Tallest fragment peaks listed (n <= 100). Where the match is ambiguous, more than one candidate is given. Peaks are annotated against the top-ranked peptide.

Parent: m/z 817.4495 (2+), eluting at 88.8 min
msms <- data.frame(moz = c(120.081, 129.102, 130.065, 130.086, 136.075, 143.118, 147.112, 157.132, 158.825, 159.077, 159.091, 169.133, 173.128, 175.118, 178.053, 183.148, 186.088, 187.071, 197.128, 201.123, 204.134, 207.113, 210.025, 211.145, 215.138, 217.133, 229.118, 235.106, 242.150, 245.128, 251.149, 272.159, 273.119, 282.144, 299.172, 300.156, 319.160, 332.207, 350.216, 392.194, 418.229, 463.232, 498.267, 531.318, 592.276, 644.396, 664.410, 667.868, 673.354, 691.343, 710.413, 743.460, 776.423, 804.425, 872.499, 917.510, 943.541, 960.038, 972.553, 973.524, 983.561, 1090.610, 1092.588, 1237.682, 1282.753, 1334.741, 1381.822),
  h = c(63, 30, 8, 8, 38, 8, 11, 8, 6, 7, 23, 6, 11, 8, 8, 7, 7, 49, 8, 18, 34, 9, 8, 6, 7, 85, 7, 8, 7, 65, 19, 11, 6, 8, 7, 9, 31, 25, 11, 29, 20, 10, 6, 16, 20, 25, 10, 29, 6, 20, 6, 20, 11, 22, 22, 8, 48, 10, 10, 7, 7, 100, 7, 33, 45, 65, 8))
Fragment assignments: 120.081: F immonium, 129.102: y1-H2O, 130.086: y1-NH3, 147.112: y1, 159.077: a2, 183.148: internal IP-CO, 187.071: b2, 201.123: internal Q(deam)V-CO, 204.134: y2, 211.145: internal IP, 217.133: internal PF-CO, 229.118: internal Q(deam)V, 245.128: internal PF, 272.159: a3, 282.144: b3-H2O, 300.156: b3, 319.160: y3, 392.194: internal PFF, 418.229: y4, 463.232: internal PFFA, 531.318: y5, 592.276: internal PFFAQ(deam), 644.396: y6, 667.868: y12^2, 691.343: b6, 743.460: y7, 872.499: y8, 943.541: y9, 1090.610: y10, 1237.682: y11, 1334.741: y12
Top hit: Q(deam)GIPFFAQ(deam)VLLVDGK [98%]
Chemical formula: C78H120N16O22
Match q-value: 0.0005
Protein: Pregnancy zone protein (PZP, P20742)
Observed mass: 1632.884 Da
Residues whose order the peaks leave open: Q1-G2

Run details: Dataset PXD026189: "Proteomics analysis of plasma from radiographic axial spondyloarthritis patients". The origin of the sample is Homo sapiens. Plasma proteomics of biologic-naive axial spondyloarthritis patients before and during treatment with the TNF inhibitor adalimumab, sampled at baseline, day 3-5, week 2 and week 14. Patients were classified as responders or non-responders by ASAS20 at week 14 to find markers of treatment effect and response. The sample: material: depleted plasma; treatment: adalimumab; clinical group: axial spondyloarthritis, responder. Digestion was done with trypsin. Tandem mass spectra were obtained on Q Exactive HF.